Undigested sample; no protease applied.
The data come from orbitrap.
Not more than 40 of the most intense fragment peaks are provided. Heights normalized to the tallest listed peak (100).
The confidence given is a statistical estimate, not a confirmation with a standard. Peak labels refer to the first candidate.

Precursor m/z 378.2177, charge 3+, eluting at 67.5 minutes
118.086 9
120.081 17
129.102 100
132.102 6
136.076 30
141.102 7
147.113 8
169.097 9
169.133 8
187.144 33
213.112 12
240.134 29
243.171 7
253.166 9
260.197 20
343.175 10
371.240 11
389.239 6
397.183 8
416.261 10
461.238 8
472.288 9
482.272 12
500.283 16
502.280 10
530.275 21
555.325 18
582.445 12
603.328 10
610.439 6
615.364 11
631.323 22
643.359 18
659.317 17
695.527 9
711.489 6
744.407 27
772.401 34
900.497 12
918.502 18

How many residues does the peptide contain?
Peptide length = 9 residues.

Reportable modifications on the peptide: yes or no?
The answer is no.

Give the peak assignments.
ion	m/z
y1 +L	132.102
y2 +K	260.197
y3 +E	389.239
y7	918.502
b3 +TLR	371.240
b4 +E	500.283
b5 +M	631.323
b6 +L	744.407
y2-17	243.171
y7-18	900.497
b4-18	482.272
a2	187.144
a4	472.288
a5	603.328
int(LREM)	530.275

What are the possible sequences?
TLREMLEKL
Certainty: 99%
Close rivals: nothing close

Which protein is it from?
Ceramide kinase (CERK, Q8TCT0), residues 118 to 126.

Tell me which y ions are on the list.
y1, y2, y3 and y7.

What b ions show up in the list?
b3, b4, b5 and b6.